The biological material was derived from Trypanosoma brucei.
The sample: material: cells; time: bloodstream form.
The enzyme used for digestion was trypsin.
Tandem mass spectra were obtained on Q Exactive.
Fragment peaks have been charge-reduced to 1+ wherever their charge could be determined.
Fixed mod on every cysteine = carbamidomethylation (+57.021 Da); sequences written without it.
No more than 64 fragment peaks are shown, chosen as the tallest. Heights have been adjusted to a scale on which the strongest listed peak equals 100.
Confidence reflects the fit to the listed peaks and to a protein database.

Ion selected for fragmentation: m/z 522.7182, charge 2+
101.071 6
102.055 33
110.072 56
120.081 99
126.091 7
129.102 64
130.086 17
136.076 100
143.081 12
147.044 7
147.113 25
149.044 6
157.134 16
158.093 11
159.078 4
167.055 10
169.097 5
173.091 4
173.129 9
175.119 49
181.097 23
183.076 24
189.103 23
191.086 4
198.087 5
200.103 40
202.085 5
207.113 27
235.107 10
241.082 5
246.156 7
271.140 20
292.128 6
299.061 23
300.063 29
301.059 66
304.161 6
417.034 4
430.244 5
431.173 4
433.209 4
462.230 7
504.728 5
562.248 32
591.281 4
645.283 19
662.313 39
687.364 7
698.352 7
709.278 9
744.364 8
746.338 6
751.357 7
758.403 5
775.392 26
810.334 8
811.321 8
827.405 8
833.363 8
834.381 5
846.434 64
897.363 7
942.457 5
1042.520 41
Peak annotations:
102.055	immonium E
120.081	immonium F
158.093	y1-NH3
175.119	y1
207.113	a2
235.107	b2
304.161	y2
433.209	y3
562.248	y4
645.283	y5-CH4SO
709.278	y5
810.334	y6
833.363	y7-CH4SO
897.363	y7
Proposed peptide: FSTM(ox)EEER (0.99)
PTMs: oxidation on M4 | Molecular formula: C42H65N11O18S | Theoretical neutral mass: 1043.4230 Da | Share of listed intensity explained: 27% | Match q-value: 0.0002